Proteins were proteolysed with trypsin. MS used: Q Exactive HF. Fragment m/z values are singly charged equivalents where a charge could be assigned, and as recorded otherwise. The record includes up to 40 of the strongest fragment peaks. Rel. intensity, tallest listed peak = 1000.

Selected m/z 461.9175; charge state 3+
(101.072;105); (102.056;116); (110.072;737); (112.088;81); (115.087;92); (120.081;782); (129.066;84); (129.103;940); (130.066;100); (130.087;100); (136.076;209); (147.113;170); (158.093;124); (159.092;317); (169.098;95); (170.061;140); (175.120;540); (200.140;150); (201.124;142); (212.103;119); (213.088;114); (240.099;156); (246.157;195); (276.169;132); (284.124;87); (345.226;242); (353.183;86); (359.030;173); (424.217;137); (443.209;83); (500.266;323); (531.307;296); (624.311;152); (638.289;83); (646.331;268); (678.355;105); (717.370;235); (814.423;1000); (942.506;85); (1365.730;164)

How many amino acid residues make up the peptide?
12 residues long.

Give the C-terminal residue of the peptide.
R, arginine.

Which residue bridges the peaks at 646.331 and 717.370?
Spacing 71.039 -> alanine (A), residue mass 71.037.

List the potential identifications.
QEIAKPADWVAR (confidence 99%)

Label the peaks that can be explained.
a1 (101.072), imm. E (102.056), imm. R-NH3 (112.088), y1-NH3 (158.093), imm. W (159.092), internal-PA (169.098), y1 (175.120), internal-AK (200.140), b2-H2O (240.099), y2 (246.157), internal-PAD (284.124), y3 (345.226), b3-H2O (353.183), b4-H2O (424.217), y4 (531.307), y5 (646.331), y6 (717.370), y7 (814.423)

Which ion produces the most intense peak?
m/z 814.423 is due to y7, that is, the last 7 residues (PADWVAR), charge 1+.

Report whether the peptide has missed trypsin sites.
None were missed.

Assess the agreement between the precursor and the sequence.
The calculated m/z is 461.9175, so the error is 0.0 ppm.

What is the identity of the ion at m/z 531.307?
m/z 531.307 corresponds to y4, i.e. the last 4 residues (WVAR), charge 1+.